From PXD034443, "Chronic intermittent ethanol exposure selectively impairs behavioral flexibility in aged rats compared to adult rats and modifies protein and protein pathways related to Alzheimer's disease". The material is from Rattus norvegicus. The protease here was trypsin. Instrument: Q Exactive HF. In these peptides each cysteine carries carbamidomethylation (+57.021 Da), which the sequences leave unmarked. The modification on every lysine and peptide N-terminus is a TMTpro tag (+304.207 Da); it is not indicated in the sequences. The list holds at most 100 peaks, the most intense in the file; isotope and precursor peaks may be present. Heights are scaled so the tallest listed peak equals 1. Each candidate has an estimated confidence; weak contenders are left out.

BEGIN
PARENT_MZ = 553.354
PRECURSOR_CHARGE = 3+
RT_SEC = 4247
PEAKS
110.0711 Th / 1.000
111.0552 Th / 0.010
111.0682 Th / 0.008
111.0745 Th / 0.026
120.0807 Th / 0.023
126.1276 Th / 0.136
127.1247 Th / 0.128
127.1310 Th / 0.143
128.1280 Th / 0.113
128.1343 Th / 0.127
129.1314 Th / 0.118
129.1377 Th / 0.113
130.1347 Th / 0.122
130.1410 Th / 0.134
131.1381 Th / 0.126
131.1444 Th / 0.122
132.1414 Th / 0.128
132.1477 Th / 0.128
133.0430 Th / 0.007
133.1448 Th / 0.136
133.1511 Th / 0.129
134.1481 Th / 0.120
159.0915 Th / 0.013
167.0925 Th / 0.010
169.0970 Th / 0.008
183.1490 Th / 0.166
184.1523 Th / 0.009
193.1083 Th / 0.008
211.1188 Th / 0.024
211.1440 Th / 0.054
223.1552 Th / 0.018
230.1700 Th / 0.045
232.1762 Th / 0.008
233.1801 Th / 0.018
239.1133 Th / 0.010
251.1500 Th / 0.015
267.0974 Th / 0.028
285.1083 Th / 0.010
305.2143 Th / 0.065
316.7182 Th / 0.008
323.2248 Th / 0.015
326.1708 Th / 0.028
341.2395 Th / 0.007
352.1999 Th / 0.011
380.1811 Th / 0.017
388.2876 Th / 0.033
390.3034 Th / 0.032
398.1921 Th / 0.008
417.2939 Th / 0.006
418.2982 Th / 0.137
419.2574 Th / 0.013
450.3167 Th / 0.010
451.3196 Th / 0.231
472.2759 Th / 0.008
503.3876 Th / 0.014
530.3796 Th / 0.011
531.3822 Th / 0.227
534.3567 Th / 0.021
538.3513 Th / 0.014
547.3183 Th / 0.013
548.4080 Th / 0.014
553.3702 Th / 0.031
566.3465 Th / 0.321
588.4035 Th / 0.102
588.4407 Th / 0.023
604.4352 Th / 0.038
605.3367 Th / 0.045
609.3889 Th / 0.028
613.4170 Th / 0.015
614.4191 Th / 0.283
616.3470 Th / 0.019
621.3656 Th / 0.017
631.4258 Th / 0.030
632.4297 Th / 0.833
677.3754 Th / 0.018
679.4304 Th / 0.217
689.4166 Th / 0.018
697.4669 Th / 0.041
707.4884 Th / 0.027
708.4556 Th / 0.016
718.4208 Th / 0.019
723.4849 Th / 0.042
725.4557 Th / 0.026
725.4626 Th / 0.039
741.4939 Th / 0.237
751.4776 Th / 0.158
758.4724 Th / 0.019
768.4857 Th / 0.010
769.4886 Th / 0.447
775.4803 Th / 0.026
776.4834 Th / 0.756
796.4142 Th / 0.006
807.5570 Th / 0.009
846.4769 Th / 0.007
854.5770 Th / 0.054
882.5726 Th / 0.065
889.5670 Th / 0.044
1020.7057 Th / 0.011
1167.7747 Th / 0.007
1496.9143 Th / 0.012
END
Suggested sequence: LLTHLPLDK, 99%
Calculated mass: 1657.0424 Da
Share of listed intensity explained: 88%
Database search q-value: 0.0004
Stretches of unproven order: none
Marked peaks: 110.07 imm. H, 111.07 imm. H iso1, 126.13 reporter ion, 127.12 reporter ion, 127.13 reporter ion, 128.13 reporter ion, 128.13 reporter ion, 129.13 reporter ion, 129.14 reporter ion, 130.13 reporter ion, 130.14 reporter ion, 131.14 reporter ion, 131.14 reporter ion, 132.14 reporter ion, 132.15 reporter ion, 133.14 reporter ion, 133.15 reporter ion, 134.15 reporter ion, 183.15 internal-LP-CO, 184.15 internal-LP-CO iso1, 211.12 internal-TH-CO, 211.14 internal-LP, 223.16 internal-HL-CO, 239.11 internal-TH, 251.15 internal-HL, 305.21 tag ion, 326.17 internal-PLD, 352.20 internal-LTH, 390.30 a1, 418.30 b1, 451.32 y1, 503.39 a2, 531.38 b2, 566.35 y2, 604.44 a3, 614.42 b3-H2O, 632.43 b3, 679.43 y3, 741.49 a4, 751.48 b4-H2O, 758.47 y4-H2O, 769.49 b4, 776.48 y4, 854.58 a5, 882.57 b5, 889.57 y5